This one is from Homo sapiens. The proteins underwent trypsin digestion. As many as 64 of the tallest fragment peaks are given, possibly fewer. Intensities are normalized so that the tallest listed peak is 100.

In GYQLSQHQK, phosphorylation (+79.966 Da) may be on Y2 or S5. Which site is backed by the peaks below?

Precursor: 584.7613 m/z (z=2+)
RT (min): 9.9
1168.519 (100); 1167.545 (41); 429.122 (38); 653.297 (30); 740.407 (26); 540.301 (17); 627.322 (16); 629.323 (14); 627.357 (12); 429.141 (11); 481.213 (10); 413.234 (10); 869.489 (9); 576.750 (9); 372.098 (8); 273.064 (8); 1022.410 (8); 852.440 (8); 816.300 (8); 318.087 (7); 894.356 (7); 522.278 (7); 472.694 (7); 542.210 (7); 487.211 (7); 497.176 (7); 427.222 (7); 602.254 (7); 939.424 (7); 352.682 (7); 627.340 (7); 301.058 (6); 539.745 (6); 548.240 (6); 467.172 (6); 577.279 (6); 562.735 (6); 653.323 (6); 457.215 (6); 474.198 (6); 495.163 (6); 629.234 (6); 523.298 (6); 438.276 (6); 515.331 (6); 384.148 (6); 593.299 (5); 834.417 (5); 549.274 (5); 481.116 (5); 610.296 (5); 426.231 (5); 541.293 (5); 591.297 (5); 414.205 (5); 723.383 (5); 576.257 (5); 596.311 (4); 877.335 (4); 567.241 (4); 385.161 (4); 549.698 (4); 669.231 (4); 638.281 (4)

The modification is on Y2: GY[Phospho]QLSQHQK. Y2 accounts for b3 at 429.122, y5 at 627.322 and y6 at 740.407, which S5 cannot do.

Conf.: 99%
Peaks accounted for: {"y5": 627.322, "y6": 740.407, "b2": 301.058, "b3": 429.122, "b5": 629.234, "b7": 894.356, "b8": 1022.410, "y4-H2O": 522.278, "y5-NH3": 610.296, "y6-NH3": 723.383, "b7-NH3": 877.335, "a2": 273.064, "parent": 1168.519, "internal SQHQ": 481.213}